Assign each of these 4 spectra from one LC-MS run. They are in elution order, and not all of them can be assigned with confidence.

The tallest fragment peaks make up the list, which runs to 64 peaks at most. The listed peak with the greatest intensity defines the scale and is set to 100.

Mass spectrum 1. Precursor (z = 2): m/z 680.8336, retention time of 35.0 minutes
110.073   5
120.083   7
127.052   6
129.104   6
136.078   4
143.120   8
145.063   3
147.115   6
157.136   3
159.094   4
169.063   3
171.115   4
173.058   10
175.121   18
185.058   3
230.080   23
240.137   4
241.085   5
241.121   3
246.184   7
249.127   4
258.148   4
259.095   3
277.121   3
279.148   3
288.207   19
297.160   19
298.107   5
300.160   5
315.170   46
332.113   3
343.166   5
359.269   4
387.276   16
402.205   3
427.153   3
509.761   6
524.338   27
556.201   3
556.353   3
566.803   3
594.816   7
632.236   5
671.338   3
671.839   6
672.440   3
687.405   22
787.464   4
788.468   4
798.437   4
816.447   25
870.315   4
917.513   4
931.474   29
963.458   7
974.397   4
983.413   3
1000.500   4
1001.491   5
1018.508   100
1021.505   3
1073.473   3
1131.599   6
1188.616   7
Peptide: GN(deam)GISDEYHVIR
How sure: confident
Modifications: deamidation on N2; Explained intensity: 73%
Fragment matches: 110.073 (imm. H), 136.078 (imm. Y), 143.120 (internal GI-CO), 145.063 (a2), 171.115 (internal GI), 173.058 (b2), 175.121 (y1), 230.080 (b3), 240.137 (internal GIS-H2O), 258.148 (internal GIS), 288.207 (y2), 315.170 (a4), 332.113 (internal SDE), 343.166 (b4), 387.276 (y3), 509.761 (y8^2), 524.338 (y4), 594.816 (y10^2), 671.839 (precursor-H2O^2), 687.405 (y5), 798.437 (y6-H2O), 816.447 (y6), 931.474 (y7), 974.397 (b9), 1000.500 (y8-H2O), 1001.491 (y8-NH3), 1018.508 (y8), 1073.473 (b10), 1131.599 (y9), 1188.616 (y10)

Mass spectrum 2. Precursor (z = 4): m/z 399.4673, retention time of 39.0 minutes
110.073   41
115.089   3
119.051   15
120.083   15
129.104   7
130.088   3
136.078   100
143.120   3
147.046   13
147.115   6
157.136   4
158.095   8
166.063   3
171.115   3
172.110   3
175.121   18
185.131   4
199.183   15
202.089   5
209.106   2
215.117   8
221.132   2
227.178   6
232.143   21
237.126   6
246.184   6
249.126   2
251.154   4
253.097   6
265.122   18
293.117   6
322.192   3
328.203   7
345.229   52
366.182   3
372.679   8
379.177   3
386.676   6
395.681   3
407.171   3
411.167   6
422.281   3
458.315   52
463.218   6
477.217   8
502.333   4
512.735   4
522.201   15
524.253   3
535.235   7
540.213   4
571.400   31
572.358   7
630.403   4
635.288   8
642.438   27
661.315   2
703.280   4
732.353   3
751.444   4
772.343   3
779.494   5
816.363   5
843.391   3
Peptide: YEGTHDIHALILGR
How sure: confident
Modifications: none; Explained intensity: 72%
Fragment matches: 110.073 (imm. H), 136.078 (imm. Y), 143.120 (internal LG-CO), 157.136 (internal AL-CO), 158.095 (y1-NH3), 171.115 (internal LG), 175.121 (y1), 185.131 (internal AL), 199.183 (internal LI-CO), 209.106 (internal HA), 215.117 (y2-NH3), 227.178 (internal LI), 232.143 (y2), 251.154 (internal IH), 253.097 (internal HD), 265.122 (a2), 293.117 (b2), 322.192 (internal IHA), 328.203 (y3-NH3), 345.229 (y3), 366.182 (internal HDI), 411.167 (internal GTHD), 458.315 (y4), 477.217 (b8^2), 512.735 (b9^2), 571.400 (y5), 642.438 (y6), 703.280 (b6), 779.494 (y7), 816.363 (b7)

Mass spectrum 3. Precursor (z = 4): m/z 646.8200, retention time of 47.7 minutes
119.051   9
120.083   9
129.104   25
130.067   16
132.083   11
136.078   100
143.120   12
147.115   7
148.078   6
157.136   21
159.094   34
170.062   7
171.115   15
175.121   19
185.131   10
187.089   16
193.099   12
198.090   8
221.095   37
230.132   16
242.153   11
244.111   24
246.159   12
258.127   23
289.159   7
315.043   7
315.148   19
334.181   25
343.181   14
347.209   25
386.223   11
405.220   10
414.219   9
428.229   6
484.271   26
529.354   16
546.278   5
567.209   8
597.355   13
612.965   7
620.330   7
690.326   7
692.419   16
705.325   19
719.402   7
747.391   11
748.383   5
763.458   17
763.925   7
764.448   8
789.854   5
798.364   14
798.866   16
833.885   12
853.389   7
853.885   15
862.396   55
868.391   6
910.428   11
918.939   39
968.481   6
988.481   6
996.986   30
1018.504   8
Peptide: YGIAWGVLGASEFC(cam)LHTARQYAL via the M+1 peak
How sure: tentative
Alternatives: YGIAWGVLGASEFC(cam)LHTARQ(deam)YAL, tentative
Deamidation and a 13C precursor both add about 1 Da.
Fragment matches, assuming the first: 120.083 (imm. F), 136.078 (imm. Y), 159.094 (imm. W), 193.099 (a2), 221.095 (b2), 315.148 (internal AWG), 334.181 (b3), 405.220 (b4), 428.229 (internal GIAW), 612.965 (y16^3), 747.391 (b7), 853.885 (y15-NH3^2), 910.428 (y16-NH3^2), 918.939 (y16^2), 968.481 (y17^2), 988.481 (y18-NH3^2), 996.986 (y18^2)

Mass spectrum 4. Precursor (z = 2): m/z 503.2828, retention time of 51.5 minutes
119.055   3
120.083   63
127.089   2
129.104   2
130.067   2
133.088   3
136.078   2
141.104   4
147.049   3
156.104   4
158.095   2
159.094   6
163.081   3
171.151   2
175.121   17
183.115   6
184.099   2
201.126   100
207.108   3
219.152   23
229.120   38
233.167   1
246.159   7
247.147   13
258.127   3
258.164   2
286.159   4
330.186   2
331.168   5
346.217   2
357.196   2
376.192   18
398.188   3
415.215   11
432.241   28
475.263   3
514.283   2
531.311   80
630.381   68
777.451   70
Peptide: DLFVVWAR
How sure: confident
Modifications: none; Explained intensity: 92%
Fragment matches: 120.083 (imm. F), 158.095 (y1-NH3), 159.094 (imm. W), 175.121 (y1), 201.126 (a2), 219.152 (internal FV-CO), 229.120 (b2), 246.159 (y2), 247.147 (internal FV), 258.127 (internal WA), 258.164 (internal VW-CO), 286.159 (internal VW), 346.217 (internal FVV), 357.196 (internal VWA), 376.192 (b3), 415.215 (y3-NH3), 432.241 (y3), 475.263 (b4), 514.283 (y4-NH3), 531.311 (y4), 630.381 (y5), 777.451 (y6)

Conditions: Source species: Homo sapiens. The fragmentation method was HCD.